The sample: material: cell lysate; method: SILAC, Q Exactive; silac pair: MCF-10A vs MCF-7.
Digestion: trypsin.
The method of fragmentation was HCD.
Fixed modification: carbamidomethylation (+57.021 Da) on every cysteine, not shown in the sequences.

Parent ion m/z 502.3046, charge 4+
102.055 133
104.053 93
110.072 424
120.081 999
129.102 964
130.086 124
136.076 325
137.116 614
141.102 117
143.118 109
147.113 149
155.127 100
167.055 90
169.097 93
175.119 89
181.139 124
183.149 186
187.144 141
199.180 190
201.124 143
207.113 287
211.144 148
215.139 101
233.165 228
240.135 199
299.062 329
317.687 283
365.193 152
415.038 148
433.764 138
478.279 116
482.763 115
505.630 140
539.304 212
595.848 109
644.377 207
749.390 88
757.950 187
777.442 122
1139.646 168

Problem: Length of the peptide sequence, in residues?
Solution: The peptide is 18 residues long.

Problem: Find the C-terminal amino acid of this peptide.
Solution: The residue is lysine (K).

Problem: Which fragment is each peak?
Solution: 147.113 = y1 +K | 317.687 = y5^2 | 749.390 = y6 +D | 482.763 = y8^2 +SK | 539.304 = y9^2 +L | 595.848 = y10^2 +L | 644.377 = y11^2 +P | 365.193 = b4 | 478.279 = b5 +I | 129.102 = y1-H2O | 130.086 = y1-NH3 | 110.072 = imm(H) | 120.081 = imm(F)

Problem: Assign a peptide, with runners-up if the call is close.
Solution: AGVHIKLPLLSKDSRFPK, firm, 99%